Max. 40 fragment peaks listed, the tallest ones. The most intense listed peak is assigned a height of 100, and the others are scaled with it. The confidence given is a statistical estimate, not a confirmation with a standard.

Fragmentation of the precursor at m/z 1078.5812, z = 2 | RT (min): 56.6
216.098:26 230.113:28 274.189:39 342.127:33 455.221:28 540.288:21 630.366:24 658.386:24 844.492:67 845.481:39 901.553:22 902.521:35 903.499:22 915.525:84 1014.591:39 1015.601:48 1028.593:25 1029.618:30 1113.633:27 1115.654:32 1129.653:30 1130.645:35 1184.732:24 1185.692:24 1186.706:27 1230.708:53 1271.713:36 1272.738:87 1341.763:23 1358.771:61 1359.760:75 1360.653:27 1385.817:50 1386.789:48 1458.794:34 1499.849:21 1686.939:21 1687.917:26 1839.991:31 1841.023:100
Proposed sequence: unknown
Measured neutral mass: 2155.148 Da

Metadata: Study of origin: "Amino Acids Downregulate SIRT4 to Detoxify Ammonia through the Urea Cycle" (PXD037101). Material from Mus musculus was analysed. Sample conditions: material: liver; extract: carbamyl-lysine peptide immunoenrichment. Proteolysis was carried out with trypsin. Mass spectrometer: Orbitrap Fusion Lumos. Fragmentation method: HCD.